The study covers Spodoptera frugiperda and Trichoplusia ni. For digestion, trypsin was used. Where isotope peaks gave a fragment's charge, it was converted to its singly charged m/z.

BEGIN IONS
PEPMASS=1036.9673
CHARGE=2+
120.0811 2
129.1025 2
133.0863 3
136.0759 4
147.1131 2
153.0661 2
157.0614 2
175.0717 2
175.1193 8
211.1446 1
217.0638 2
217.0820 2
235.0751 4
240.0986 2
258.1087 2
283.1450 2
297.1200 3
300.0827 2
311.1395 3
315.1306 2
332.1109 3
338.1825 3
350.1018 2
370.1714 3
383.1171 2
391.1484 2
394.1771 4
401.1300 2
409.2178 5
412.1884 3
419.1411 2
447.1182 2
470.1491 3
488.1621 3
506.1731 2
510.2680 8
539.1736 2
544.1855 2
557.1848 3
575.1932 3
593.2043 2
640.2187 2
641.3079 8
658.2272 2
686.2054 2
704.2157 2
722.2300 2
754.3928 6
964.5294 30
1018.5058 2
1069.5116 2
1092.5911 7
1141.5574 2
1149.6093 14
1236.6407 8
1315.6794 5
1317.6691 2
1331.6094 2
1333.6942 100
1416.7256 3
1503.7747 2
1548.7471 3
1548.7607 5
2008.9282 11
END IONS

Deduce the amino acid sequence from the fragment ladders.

The neutral mass calculated from the precursor m/z 1036.9673 and charge 2+ is 2071.920 Da.

From a start of water plus a proton (19.018), the y ions read from the C-terminal end:
y1 175.1193: +156.1015 = R
y2 338.1825: +163.0632 = Y
y3 409.2178: +71.0353 = A
y4 510.2680: +101.0502 = T
y5 641.3079: +131.0399 = M
y6 754.3928: +113.0849 = L/I
y8 964.5294: +210.1366 = tentatively L/I + P, order unknown
y(n) 1092.5911: +128.0617 = tentatively Q, or A + G, order unknown
y(n) 1149.6093: +57.0182 = G
y(n) 1236.6407: +87.0314 = S
y(n) 1333.6942: +97.0535 = P
From the final y ion to the whole peptide (MH+): 739.23 = residues not identified by this step

b ions read from the N-terminal end; the starting point is a proton (1.007):
b2 175.0717: +174.0644 = maybe S + S
b4 391.1484: +216.0767 = tentatively D + T, or E + S, order unknown
b5 506.1731: +115.0247 = D
b6 593.2043: +87.0312 = S

Between the cleavages of b 593.2043 and y 1333.6942, by the precursor mass: 147.04 = M(+15.99)

These steps get as far as [174.0644][216.0767]DSM(+15.99)PSG[128.0617][210.1366]LMTAYR, leaving the gaps open. L stands for leucine or isoleucine, which have the same mass.

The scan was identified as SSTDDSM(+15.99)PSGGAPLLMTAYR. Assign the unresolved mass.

174.0644 = SS (calculated 174.064)
216.0767 = TD (calculated 216.075)
128.0617 = GA (calculated 128.059)
210.1366 = PL (calculated 210.137)
Calculated mass 2071.919 Da; observed 2071.920 Da.

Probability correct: 99%
Annotated peaks: [(175.1193, "y1"), (338.1825, "y2"), (409.2178, "y3"), (510.2680, "y4"), (641.3079, "y5"), (754.3928, "y6"), (964.5294, "y8"), (1092.5911, "y10"), (1149.6093, "y11"), (1236.6407, "y12"), (1333.6942, "y13"), (175.0717, "b2"), (391.1484, "b4"), (506.1731, "b5"), (593.2043, "b6"), (1315.6794, "y13-H2O"), (1416.7256, "y14-CH4SO"), (157.0614, "b2-H2O"), (258.1087, "b3-H2O"), (488.1621, "b5-H2O"), (575.1932, "b6-H2O"), (722.2300, "b7-H2O"), (211.1446, "int. PL"), (217.0638, "int. SM(+15.99)-H2O"), (217.0820, "int. TD"), (235.0751, "int. SM(+15.99)"), (332.1109, "int. TDD"), (350.1018, "int. DSM(+15.99)"), (370.1714, "int. PSGGA"), (419.1411, "int. STDD"), (136.0759, "Imm-Y")]